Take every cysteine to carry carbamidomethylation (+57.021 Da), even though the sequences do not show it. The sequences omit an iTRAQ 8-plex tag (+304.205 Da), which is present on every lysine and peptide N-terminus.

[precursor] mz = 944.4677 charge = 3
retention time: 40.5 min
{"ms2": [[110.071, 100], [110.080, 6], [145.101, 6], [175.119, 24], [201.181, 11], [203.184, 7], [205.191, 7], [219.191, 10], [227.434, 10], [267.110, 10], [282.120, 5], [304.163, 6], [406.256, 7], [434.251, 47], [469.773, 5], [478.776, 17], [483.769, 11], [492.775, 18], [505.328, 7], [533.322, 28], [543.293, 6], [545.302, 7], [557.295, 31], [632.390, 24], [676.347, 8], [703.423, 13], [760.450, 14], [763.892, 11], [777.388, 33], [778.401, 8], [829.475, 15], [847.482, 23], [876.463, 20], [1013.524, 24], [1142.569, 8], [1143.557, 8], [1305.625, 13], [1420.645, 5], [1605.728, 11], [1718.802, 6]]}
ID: EVVAGSHELGQDYEHVTMLQER
ID confidence: secure, 99%
Not ruled out: none close
PTMs: only the fixed ones | Chemical formula: C114[13C]7H191N34[15N]O41S | Explained intensity: 84% | Cleavages seen: 19 of 21 | Protein: Spectrin beta chain (SPTBN1, A0A8C2XT25) | Location: 1754-1775 | Taxon: Capra hircus | Residues the ladder does not order: G10-Q11, L19-Q20
Marked peaks: 110.071: imm. H | 175.119: y1 | 267.110: internal-HE | 282.120: internal-GSH | 304.163: y2 | 406.256: a1 | 434.251: b1 | 483.769: b7-H2O^2+ | 492.775: b7^2+ | 505.328: a2 | 533.322: b2 | 545.302: y4 | 557.295: b8^2+ | 632.390: b3 | 676.347: y5 | 703.423: b4 | 760.450: b5 | 763.892: b12^2+ | 777.388: y6 | 829.475: b6-H2O | 847.482: b6 | 876.463: y7 | 1013.524: y8 | 1142.569: y9 | 1305.625: y10 | 1420.645: y11 | 1605.728: y13 | 1718.802: y14

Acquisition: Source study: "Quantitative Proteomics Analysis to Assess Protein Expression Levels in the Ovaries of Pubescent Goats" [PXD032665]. The sample analysed here came from Capra hircus. Protease used: trypsin. Instrument for these spectra: Q Exactive HF.